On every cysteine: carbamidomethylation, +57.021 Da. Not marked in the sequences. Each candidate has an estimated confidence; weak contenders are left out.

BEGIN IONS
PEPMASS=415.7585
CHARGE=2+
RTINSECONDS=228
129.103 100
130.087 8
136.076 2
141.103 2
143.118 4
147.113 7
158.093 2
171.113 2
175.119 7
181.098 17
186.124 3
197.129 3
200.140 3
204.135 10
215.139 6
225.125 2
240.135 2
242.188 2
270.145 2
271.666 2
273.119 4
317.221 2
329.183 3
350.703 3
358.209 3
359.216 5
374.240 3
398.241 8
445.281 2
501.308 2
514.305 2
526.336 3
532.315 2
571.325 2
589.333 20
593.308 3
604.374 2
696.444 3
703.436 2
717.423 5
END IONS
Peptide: IKGSAGIGK (prob. 0.99)
Precursor error: +0.4 ppm
Explained intensity: 68%
Backbone bonds with an ion: 8 of 8
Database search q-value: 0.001
Neutral mass: 829.502 Da
Order not fixed by the main ion series: none
Fragment matches:
| m/z | ion |
|---|---|
| 129.103 | y1-H2O |
| 130.087 | y1-NH3 |
| 147.113 | y1 |
| 186.124 | y2-H2O |
| 204.135 | y2 |
| 242.188 | b2 |
| 273.119 | GSAG internal |
| 317.221 | y3 |
| 329.183 | SAGI internal |
| 350.703 | y8-NH3++ |
| 359.216 | y8++ |
| 374.240 | y4 |
| 445.281 | y5 |
| 514.305 | b6 |
| 532.315 | y6 |
| 571.325 | y7-H2O |
| 589.333 | y7 |
| 717.423 | y8 |

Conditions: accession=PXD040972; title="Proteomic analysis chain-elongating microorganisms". Proteins were digested with trypsin. The measurements used Q Exactive as the mass spectrometer and HCD for fragmentation.